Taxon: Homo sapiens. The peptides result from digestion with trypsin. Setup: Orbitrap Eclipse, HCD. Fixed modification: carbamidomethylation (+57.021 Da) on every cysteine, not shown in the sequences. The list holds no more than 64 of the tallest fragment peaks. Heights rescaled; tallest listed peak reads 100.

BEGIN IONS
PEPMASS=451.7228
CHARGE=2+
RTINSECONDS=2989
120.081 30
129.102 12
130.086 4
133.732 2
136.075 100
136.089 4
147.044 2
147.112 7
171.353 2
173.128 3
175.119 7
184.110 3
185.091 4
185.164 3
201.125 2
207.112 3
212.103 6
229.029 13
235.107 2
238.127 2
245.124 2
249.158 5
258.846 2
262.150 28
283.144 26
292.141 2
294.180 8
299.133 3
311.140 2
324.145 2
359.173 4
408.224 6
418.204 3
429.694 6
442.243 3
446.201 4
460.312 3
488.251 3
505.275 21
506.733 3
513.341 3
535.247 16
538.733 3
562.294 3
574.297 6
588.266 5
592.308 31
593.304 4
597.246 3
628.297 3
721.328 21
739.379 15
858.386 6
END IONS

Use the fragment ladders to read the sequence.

The 2+ precursor ion, m/z 451.7228, has neutral mass 901.431 Da.

Take water plus a proton (19.018) as the start and read the y series from the C-terminus:
y1 147.112: +128.094 = K
y2 294.180: +147.068 = F
y3 408.224: +114.044 = N
y4 505.275: +97.051 = P
y5 592.308: +87.033 = S
y6 739.379: +147.071 = F
Step from the last y ion to MH+: 163.06 = Y

Answer: the peptide is YFSPNFK, with calculated mass 901.433 Da.

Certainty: 99%
Interpreted peaks: 136.075 immonium Y, 592.308 y5, 120.081 immonium F, 283.144 a2, 505.275 y4, 739.379 y6, 129.102 y1-H2O, 294.180 y2, 147.112 y1, 212.103 int. PN, 574.297 y5-H2O, 408.224 y3, 130.086 y1-NH3, 359.173 int. PNF, 446.201 int. FSPN, 185.091 int. SP, 488.251 y4-NH3, 207.112 int. FS-CO, 299.133 int. SPN, 235.107 int. FS, 311.140 b2